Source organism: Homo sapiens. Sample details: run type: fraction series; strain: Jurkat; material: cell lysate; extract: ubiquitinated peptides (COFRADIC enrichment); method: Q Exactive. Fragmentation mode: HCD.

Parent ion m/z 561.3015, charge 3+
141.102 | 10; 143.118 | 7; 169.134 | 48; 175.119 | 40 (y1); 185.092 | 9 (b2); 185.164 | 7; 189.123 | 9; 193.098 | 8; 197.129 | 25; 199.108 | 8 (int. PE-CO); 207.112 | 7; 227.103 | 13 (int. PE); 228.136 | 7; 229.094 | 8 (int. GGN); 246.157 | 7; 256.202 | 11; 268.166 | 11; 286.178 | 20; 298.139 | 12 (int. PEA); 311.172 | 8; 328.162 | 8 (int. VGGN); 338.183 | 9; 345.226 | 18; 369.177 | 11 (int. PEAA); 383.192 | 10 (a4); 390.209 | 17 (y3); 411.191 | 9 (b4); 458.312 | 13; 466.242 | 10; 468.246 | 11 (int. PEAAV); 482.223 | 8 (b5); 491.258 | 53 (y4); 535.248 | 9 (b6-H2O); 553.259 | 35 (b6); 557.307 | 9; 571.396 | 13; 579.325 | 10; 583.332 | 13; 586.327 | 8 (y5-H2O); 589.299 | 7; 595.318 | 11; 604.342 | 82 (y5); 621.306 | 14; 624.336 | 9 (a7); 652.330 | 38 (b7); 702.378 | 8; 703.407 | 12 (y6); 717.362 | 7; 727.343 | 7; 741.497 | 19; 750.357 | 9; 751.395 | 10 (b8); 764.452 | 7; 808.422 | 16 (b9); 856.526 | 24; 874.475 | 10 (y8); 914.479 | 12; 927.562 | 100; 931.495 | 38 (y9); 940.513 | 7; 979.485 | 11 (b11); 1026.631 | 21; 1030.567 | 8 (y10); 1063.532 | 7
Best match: PSPEAAVVGGNVLTSQR
Estimated confidence: 0.99
Competing matches: nothing close
Elemental formula: C71H120N22O25
Precursor error: +1.9 ppm
Share of listed intensity explained: 48%
Backbone bonds with an ion: 12 of 16
Protein's organism: Homo sapiens